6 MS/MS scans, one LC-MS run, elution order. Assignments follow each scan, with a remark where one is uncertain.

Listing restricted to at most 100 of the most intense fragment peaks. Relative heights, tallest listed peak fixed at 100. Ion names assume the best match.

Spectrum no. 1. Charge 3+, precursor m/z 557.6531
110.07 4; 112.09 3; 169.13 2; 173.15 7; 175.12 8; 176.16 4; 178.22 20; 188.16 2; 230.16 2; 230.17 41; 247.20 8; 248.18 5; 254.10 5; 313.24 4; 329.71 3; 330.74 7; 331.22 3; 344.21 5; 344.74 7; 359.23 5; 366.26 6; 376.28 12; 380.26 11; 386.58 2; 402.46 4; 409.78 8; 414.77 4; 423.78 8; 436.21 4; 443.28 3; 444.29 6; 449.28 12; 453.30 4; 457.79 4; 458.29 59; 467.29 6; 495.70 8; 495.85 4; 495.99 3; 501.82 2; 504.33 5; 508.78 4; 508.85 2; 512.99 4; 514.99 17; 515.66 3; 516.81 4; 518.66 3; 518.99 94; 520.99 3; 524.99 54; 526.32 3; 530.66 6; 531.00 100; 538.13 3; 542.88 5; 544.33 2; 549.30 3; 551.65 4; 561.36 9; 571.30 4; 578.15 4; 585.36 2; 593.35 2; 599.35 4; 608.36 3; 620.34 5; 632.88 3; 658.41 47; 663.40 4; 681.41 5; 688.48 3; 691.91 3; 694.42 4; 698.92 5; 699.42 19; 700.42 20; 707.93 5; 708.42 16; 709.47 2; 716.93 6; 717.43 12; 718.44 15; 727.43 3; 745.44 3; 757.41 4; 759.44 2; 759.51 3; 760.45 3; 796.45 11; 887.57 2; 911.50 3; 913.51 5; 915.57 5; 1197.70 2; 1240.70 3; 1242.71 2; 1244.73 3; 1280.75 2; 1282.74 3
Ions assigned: y1 at 376.28, y2 at 504.33, y3 at 561.36, y4 at 658.41, y4(2+) at 329.71, y5 at 745.44, b1 at 331.22, b2 at 688.48, b2(2+) at 344.74, b3 at 759.51, b3(2+) at 380.26, y3-NH3 at 544.33, y5-H2O at 727.43, b4-H3PO4(2+) at 414.77, b5-H3PO4 at 915.57, b5-H3PO4(2+) at 458.29, b8-H3PO4 at 1197.70, b8-H3PO4(2+) at 599.35, p-H3PO4(3+) at 524.99, p-H2O(3+) at 551.65, tag ion at 230.17
Possible peptides:
1. [+229.1629]-TK[+229.1629]AS[+79.9663]SPGQK[+229.1629] 0.75
2. [+229.1629]-TK[+229.1629]ASS[+79.9663]PGQK[+229.1629] 0.20
Same sequence; the site is what is uncertain.
Protein match: Transcription initiation factor TFIID subunit 3 (Taf3, Q5HZG4)

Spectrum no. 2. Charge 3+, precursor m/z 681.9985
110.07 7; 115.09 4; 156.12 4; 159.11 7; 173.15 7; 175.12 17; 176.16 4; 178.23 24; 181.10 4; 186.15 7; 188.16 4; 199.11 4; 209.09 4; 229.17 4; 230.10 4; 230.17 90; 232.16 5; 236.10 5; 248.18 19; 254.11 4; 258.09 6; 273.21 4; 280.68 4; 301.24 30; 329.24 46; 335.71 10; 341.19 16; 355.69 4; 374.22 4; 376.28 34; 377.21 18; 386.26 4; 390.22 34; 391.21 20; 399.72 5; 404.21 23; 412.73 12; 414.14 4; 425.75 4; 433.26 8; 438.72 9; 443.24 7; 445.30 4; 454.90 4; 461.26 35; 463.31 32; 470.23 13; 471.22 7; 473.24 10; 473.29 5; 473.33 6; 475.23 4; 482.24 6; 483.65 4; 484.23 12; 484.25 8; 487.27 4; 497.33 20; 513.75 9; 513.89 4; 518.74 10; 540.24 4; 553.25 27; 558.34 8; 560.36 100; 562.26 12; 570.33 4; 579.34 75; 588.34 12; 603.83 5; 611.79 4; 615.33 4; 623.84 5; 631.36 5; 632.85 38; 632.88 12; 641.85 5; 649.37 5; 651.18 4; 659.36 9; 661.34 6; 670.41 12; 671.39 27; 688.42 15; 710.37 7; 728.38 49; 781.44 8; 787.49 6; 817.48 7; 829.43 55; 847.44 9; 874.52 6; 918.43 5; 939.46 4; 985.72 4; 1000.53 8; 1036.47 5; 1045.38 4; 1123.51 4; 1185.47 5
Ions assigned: y1 at 376.28, y2 at 463.31, y2(2+) at 232.16, y3 at 560.36, y3(2+) at 280.68, y4 at 688.42, y5 at 787.49, y6 at 874.52, b2 at 374.22, b3 at 461.26, b5 at 659.36, y2-H2O at 445.30, y4-H2O at 670.41, y4-NH3 at 671.39, y4-H2O(2+) at 335.71, b3-H2O at 443.24, b6-H3PO4 at 728.38, a3 at 433.26, a5 at 631.36, tag ion at 230.17
Possible peptides:
1. [+229.1629]-GSSPTS[+79.9663]PC[+57.0215]SSVQPSK[+229.1629] 0.95
Elemental formula: C76[13C]8H141N20[15N]2O32PS; Explained intensity: 35%; Protein match: Double-stranded RNA-binding protein Staufen homolog 2 (Stau2, Q8CJ67)

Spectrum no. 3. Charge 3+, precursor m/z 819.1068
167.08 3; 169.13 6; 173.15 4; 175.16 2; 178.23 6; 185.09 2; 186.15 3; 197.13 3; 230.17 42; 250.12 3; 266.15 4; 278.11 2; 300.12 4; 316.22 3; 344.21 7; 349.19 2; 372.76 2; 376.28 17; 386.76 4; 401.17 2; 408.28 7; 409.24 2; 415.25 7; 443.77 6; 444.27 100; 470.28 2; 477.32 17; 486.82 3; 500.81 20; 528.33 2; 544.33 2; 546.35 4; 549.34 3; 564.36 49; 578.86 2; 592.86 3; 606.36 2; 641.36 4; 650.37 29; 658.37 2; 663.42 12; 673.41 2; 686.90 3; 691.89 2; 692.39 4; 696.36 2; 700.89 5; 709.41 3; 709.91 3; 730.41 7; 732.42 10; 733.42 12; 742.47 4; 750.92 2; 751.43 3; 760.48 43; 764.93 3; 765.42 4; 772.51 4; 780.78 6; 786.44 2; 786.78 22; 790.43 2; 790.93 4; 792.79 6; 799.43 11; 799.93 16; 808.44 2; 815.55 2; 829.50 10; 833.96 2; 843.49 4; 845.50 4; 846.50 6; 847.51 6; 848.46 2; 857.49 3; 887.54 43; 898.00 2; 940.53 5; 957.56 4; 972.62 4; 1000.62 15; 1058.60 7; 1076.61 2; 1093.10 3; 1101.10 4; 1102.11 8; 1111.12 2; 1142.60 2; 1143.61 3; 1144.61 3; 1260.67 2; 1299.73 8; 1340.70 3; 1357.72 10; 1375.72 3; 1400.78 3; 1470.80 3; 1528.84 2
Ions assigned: y1 at 376.28, y2 at 477.32, y3 at 564.36, y4 at 663.42, y5 at 760.48, b1 at 344.21, b2 at 415.25, b3 at 772.51, b3(2+) at 386.76, b4 at 887.54, b4(2+) at 444.27, b5 at 1000.62, b5(2+) at 500.81, b6(2+) at 549.34, b7(2+) at 592.86, b8 at 1299.73, b8(2+) at 650.37, b9 at 1400.78, b9(2+) at 700.89, b10 at 1528.84, b10(2+) at 764.93, y3-H2O at 546.35, y5-H2O at 742.47, y6-H3PO4 at 829.50, y7-H3PO4 at 957.56, y8-H3PO4 at 1058.60, y10-H3PO4 at 1260.67, y11-H3PO4 at 1357.72, y12-H3PO4 at 1470.80, b8-H2O(2+) at 641.36, b9-H2O(2+) at 691.89, b11-H3PO4(2+) at 799.43, a1 at 316.22, a5 at 972.62, p-H3PO4(3+) at 786.44, internal PS-H2O at 167.08, internal PV-CO at 169.13, internal PS at 185.09, internal PV at 197.13, internal PSD at 300.12, internal PSDT at 401.17, internal AK[+229.1629]D at 544.33, tag ion at 230.17, b10(2+) 13C at 765.42, b11-H3PO4(2+) 13C at 799.93
Possible peptides:
1. [+229.1629]-NAK[+229.1629]DIPSDTQS[+79.9663]PVSTK[+229.1629] 0.99
Elemental formula: C94[13C]12H179N23[15N]3O37P; Explained intensity: 71%; Protein match: Myb-binding protein 1A (Mybbp1a, Q7TPV4)

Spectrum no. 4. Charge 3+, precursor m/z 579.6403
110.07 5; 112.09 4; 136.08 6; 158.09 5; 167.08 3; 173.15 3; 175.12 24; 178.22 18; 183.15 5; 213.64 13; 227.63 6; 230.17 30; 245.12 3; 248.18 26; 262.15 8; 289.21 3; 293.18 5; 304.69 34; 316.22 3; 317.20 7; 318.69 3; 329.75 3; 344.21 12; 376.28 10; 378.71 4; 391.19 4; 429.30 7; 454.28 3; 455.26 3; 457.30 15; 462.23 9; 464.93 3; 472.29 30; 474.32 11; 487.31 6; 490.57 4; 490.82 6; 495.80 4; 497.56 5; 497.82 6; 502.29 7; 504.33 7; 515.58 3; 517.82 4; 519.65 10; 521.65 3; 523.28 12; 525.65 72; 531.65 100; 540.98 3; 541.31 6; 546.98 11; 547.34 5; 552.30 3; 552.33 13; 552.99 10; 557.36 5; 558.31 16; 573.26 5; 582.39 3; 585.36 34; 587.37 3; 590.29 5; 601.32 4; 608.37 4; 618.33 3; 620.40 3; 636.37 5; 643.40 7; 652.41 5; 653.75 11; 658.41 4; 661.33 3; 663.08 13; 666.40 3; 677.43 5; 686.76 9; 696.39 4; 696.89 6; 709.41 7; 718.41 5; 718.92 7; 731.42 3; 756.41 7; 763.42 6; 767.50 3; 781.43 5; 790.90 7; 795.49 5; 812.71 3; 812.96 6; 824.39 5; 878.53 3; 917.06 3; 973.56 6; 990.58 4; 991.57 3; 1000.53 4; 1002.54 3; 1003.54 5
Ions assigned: y1 at 175.12, y4 at 472.29, b1 at 344.21, b2 at 457.30, b3 at 585.36, b5 at 795.49, y1-NH3 at 158.09, y2-NH3 at 245.12, y4-H2O at 454.28, y4-NH3 at 455.26, y5-H3PO4 at 541.31, b6-CH4SO at 878.53, a1 at 316.22, a2 at 429.30, a3 at 557.36, a5 at 767.50, p-H3PO4(3+) at 546.98, p-CH4SO(3+) at 558.31, imm. R-NH3 at 112.09, tag ion at 230.17
Possible peptides:
1. [+229.1629]-NLQPLM[+15.9949]RS[+79.9663]PISR 0.99
Elemental formula: C68[13C]4H127N21[15N]O23PS; Explained intensity: 25%; Protein match: E3 ubiquitin-protein ligase RBBP6 (Rbbp6, P97868)

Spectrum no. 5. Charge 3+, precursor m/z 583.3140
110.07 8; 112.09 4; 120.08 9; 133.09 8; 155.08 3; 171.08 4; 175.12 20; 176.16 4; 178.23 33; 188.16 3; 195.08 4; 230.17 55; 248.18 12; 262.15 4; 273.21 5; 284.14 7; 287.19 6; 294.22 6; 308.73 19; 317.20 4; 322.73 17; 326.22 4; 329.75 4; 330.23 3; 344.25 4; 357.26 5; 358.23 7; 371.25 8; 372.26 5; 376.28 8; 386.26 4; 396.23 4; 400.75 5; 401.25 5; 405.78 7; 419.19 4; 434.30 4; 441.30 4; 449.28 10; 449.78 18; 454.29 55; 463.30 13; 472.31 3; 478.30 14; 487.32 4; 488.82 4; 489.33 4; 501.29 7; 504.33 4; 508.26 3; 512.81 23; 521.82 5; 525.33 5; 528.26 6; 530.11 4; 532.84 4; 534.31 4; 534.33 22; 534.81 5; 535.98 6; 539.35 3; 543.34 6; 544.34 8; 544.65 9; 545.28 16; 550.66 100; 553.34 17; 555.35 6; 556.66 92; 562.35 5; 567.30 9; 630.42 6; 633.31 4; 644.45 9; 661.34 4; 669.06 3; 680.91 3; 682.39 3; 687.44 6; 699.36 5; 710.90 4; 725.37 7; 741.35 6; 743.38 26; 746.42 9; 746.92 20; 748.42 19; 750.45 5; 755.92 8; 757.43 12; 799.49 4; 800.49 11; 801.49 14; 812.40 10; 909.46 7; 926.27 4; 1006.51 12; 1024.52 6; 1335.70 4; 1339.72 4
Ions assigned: y1 at 175.12, y2 at 262.15, y4 at 545.28, y6 at 743.38, b1 at 287.19, b2 at 644.45, b2(2+) at 322.73, b3(2+) at 371.25, y4-NH3 at 528.26, y6-H2O at 725.37, y7-H3PO4 at 812.40, y8-H3PO4 at 909.46, y9-H3PO4 at 1006.51, y10-H3PO4(2+) at 682.39, b5-H3PO4(2+) at 454.29, b7-H3PO4(2+) at 553.34, p-H3PO4(3+) at 550.66, imm. R-NH3 at 112.09, tag ion at 230.17
Possible peptides:
1. [+229.1629]-GK[+229.1629]PPS[+79.9663]PTPWSR 0.98
Elemental formula: C71[13C]8H125N18[15N]2O22P; Explained intensity: 37%; Protein match: Centrosomal protein CCDC61 (Ccdc61, Q3UJV1)

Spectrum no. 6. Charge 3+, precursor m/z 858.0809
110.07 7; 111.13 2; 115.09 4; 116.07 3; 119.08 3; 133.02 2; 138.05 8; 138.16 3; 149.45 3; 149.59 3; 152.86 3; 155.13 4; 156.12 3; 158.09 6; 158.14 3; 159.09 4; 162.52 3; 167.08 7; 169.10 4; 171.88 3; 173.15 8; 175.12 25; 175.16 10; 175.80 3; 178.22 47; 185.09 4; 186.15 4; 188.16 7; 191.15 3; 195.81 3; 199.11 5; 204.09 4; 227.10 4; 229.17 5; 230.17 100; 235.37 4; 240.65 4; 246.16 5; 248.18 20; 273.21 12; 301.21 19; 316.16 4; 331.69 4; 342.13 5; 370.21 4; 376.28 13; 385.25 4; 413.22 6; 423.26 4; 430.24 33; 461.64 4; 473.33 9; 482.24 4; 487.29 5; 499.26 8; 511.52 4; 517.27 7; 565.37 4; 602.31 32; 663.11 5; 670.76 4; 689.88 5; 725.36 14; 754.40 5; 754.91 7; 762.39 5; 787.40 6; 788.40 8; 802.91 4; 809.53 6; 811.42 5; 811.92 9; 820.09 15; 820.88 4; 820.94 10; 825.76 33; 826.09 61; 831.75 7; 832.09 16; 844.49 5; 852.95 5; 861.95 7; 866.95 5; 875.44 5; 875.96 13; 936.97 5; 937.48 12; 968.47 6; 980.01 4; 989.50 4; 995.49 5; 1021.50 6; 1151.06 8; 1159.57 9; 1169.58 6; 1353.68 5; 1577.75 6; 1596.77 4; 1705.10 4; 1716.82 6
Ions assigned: y1 at 175.12, y2 at 246.16, y4 at 430.24, b1 at 301.21, b2 at 487.29, b3 at 602.31, b5 at 787.40, b7 at 1021.50, b8(2+) at 689.88, b9(2+) at 754.40, b10(2+) at 811.42, y1-NH3 at 158.09, y3-NH3 at 316.16, y4-NH3 at 413.22, y5-H3PO4 at 499.26, y7-H3PO4 at 725.36, y15-H3PO4(2+) at 936.97, b10-NH3(2+) at 802.91, a1 at 273.21, imm. W at 159.09, tag ion at 230.17, b9(2+) 13C at 754.91, b10(2+) 13C at 811.92
Possible peptides:
1. [+229.1629]-AWDGQSFK[+229.1629]ENQPES[+79.9663]PSAR 0.99
Elemental formula: C103[13C]8H169N28[15N]2O38P; Explained intensity: 37%; Protein match: Ribosomal biogenesis protein LAS1L (Las1l, A2BE28)

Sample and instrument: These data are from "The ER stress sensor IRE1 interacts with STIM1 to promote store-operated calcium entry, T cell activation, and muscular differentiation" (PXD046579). Material from Mus musculus was analysed. Phosphoproteomic comparison of IRE1 knockout mouse embryonic fibroblasts with knockout cells re-expressing HA-tagged IRE1, grown in 25 mM glucose medium. Biological replicates of both genotypes were TMT-labelled, pooled and analysed in a single multiplexed run after phosphopeptide enrichment. Experimental condition: strain: mouse embryonic fibroblasts; material: cells; medium: 25 mM glucose medium; extract: Fe-NTA phosphopeptide enrichment; mixed genotypes: IRE1 knockout and IRE1 knockout with IRE1-HA re-expression. Digestion: trypsin. Spectra were acquired by HCD fragmentation; the instrument was Orbitrap Fusion Lumos.